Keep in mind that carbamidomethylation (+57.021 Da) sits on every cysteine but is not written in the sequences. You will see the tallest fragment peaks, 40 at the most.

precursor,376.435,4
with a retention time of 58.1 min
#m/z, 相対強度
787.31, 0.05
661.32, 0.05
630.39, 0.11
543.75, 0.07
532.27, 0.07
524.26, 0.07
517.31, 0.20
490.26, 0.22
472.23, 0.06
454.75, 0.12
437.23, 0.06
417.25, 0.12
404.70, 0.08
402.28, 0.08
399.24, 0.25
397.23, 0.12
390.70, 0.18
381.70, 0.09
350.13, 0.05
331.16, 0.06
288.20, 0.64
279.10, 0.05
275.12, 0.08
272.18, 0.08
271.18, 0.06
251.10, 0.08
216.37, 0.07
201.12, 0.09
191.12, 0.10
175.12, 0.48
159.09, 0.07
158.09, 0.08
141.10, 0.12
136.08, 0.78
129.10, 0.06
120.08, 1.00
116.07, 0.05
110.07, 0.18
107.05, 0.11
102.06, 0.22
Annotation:
- 175.12: y1 +R
- 288.20: y2 +L
- 417.25: y3 +E
- 532.27: y4 +N[Deamidated]
- 437.23: b3 +IWH
- 661.32: b5 +HS
- 331.16: b5²⁺
- 404.70: b6²⁺ +F
- 543.75: b8²⁺ +YN[Deamidated]
- 158.09: y1-NH3
- 271.18: y2-NH3
- 399.24: y3-H2O
- 272.18: a2
- 251.10: int(YN[Deamidated]-CO)
- 275.12: int(HH)
- 279.10: int(YN[Deamidated])
- 102.06: imm E
- 110.07: imm H
- 120.08: imm F
- 136.08: imm Y
- 159.09: imm W
Assignment: IWHHSFYN[Deamidated]ELR
Confidence: 0.99
Modified residues: deamidation on N8
Molecular formula: C71H95N19O18
Calculated mass: 1501.7102 Da
Intensity explained: 70%
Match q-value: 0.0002
Precursor neutral mass: 1501.711 Da

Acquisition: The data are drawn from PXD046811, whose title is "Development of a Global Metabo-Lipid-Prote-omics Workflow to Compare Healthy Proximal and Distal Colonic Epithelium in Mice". The sample originates from Mus musculus. Peptides were generated by digestion with trypsin. Recorded with HCD fragmentation (instrument: Q Exactive HF-X).